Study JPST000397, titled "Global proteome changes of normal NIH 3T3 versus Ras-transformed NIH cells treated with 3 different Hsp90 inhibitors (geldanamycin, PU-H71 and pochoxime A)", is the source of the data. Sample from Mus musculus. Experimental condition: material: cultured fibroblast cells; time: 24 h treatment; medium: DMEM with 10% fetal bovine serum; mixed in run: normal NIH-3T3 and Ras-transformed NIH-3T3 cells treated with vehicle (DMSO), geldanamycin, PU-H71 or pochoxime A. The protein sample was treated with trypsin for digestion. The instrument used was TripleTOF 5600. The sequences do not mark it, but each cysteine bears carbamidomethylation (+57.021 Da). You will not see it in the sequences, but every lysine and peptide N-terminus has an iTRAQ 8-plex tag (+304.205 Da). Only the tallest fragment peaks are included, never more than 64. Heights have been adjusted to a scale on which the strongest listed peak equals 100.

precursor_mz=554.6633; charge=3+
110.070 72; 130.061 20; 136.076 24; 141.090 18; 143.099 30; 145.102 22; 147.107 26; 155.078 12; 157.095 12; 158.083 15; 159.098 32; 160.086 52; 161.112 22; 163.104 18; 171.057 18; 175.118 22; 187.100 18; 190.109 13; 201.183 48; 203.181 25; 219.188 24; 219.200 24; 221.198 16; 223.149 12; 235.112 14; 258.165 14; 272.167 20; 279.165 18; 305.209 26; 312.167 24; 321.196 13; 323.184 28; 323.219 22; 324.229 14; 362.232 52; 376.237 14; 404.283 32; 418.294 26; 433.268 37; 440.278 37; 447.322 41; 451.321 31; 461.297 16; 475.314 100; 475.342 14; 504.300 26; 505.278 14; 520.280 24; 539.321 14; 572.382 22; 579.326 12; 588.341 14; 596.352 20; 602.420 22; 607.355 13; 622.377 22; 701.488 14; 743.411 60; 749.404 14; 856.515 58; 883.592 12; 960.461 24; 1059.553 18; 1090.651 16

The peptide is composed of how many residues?
Its length is 13 residues.

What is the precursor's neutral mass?
That works out to 1660.968 Da: (m/z − 1.00728) × 3.

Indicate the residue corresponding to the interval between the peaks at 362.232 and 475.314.
The difference is 113.082, which corresponds to leucine or isoleucine (L/I), residue mass 113.084.

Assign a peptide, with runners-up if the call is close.
GLPPHLFGPLGPR (prob. 99%)

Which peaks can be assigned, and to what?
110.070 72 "imm H"; 130.061 20 "?"; 136.076 24 "?"; 141.090 18 "?"; 143.099 30 "?"; 145.102 22 "?"; 147.107 26 "?"; 155.078 12 "?"; 157.095 12 "?"; 158.083 15 "?"; 159.098 32 "?"; 160.086 52 "?"; 161.112 22 "?"; 163.104 18 "?"; 171.057 18 "?"; 175.118 22 "y1"; 187.100 18 "?"; 190.109 13 "?"; 201.183 48 "?"; 203.181 25 "?"; 219.188 24 "?"; 219.200 24 "?"; 221.198 16 "?"; 223.149 12 "?"; 235.112 14 "?"; 258.165 14 "?"; 272.167 20 "y2"; 279.165 18 "?"; 305.209 26 "intact tag"; 312.167 24 "y3-NH3"; 321.196 13 "?"; 323.184 28 "?"; 323.219 22 "?"; 324.229 14 "?"; 362.232 52 "b1"; 376.237 14 "?"; 404.283 32 "?"; 418.294 26 "?"; 433.268 37 "?"; 440.278 37 "?"; 447.322 41 "a2"; 451.321 31 "?"; 461.297 16 "?"; 475.314 100 "b2"; 475.342 14 "?"; 504.300 26 "?"; 505.278 14 "?"; 520.280 24 "?"; 539.321 14 "y5"; 572.382 22 "?"; 579.326 12 "y6-NH3"; 588.341 14 "?"; 596.352 20 "y6"; 602.420 22 "?"; 607.355 13 "?"; 622.377 22 "?"; 701.488 14 "?"; 743.411 60 "y7"; 749.404 14 "?"; 856.515 58 "y8"; 883.592 12 "?"; 960.461 24 "?"; 1059.553 18 "?"; 1090.651 16 "?"